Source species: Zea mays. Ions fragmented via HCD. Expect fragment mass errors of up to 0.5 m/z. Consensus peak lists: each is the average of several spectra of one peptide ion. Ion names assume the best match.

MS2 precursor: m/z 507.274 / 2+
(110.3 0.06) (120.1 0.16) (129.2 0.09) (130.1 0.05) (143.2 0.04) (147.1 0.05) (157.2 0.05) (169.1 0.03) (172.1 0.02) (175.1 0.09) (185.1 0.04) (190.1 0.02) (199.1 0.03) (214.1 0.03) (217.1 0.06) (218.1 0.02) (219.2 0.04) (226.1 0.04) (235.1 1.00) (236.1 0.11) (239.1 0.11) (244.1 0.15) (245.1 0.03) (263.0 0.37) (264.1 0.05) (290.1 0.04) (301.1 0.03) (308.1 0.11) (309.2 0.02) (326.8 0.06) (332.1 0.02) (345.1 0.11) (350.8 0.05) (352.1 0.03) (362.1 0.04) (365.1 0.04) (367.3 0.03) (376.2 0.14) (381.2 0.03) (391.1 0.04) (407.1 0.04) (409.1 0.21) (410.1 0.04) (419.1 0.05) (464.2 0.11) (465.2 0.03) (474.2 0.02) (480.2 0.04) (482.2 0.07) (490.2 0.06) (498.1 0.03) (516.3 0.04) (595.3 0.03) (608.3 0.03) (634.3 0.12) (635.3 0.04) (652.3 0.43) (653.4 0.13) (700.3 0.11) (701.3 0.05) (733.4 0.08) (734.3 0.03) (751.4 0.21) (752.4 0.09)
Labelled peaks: 235.1 a2, 652.3 y6, 263.0 b2, 751.4 y7, 120.1 imm. F, 244.1 y2, 376.2 y7^2, 653.4 y6 M+1, 634.3 y6-18, 464.2 y4-18, 345.1 y3, 129.2 y1-18, 733.4 y7-18, 482.2 y4, 147.1 y1, 419.1 b4, 226.1 y2-18, 391.1 a4, 362.1 b3, 595.3 y5
Peptide call: DFVGIHTPK
Probability: 99%
Modifications: none
Elemental formula: C47H72N12O13
Order taken from the database: D1-F2